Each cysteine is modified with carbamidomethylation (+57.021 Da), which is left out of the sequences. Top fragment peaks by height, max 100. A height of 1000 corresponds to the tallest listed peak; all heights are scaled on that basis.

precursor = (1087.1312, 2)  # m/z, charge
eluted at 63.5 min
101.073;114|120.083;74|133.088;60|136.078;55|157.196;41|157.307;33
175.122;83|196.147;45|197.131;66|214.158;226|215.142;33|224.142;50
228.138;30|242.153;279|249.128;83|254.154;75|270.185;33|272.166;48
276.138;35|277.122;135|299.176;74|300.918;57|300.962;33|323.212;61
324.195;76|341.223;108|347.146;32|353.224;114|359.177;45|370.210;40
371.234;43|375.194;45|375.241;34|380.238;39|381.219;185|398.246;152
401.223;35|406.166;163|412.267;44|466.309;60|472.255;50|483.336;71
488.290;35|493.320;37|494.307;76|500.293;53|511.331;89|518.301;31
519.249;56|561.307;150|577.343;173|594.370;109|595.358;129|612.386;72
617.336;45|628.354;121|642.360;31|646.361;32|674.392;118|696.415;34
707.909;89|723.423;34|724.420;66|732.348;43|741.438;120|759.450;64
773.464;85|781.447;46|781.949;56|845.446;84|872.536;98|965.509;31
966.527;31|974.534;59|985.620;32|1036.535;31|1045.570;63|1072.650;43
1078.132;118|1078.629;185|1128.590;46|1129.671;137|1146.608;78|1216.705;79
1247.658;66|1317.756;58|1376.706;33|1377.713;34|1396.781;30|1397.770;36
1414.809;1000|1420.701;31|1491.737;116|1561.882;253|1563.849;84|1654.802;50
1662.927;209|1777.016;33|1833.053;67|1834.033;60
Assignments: y1 +R 175.122 | y3 +TV 375.241 | y5 +GE 561.307 | y6 +L 674.392 | y7 +V 773.464 | y8 +V 872.536 | y9 +I 985.620 | y10 +S 1072.650 | y11 +G 1129.671 | y12 +S 1216.705 | y13 +T 1317.756 | y14 +P 1414.809 | y14^2+ 707.909 | y15 +F 1561.882 | y15^2+ 781.447 | y16 +T 1662.927 | y18 +GL 1833.053 | b2 +QI 242.153 | b3 +V 341.223 | b4 +G 398.246 | b5 +L 511.331 | b6 +T 612.386 | b7 +F 759.450 | y14-NH3 1397.770 | b2-H2O 224.142 | b3-H2O 323.212 | b3-NH3 324.195 | b4-H2O 380.238 | b4-NH3 381.219 | b5-H2O 493.320 | b5-NH3 494.307 | b6-H2O 594.370 | b6-NH3 595.358 | b7-H2O 741.438 | a1 101.073 | a2 214.158 | a5 483.336 | prec-H2O^2+ 1078.132 | int. LT-H2O 197.131 | int. LT 215.142 | int. TF 249.128 | int. GLT-H2O 254.154 | int. IVG 270.185 | int. GLT 272.166 | int. VGLT 371.234 | immonium F 120.083 | y15^2+ isotope 781.949 | prec-H2O^2+ isotope 1078.629
Proposed sequence: QIVGLTFPTSGSIVVLGETVR
How sure: near certain, 99%
PTMs: none; Molecular formula: C98H165N25O30; Theoretical neutral mass: 2172.2154 Da; Explained intensity: 65%; Bonds covered: 17 of 20; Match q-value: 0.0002; From protein: ABC transporter ATP-binding protein (yhcH, A0A1D2JW17); Residues: 51-71; Protein's organism: Brochothrix thermosphacta; Neutral mass: 2172.248 Da

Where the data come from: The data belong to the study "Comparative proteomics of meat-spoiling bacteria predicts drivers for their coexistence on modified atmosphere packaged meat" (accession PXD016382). The sample: material: bacterial cells; medium: meat simulation medium; time: exponential growth phase. The protease here was trypsin. Instrument: Q Exactive HF-X (fragmentation by HCD).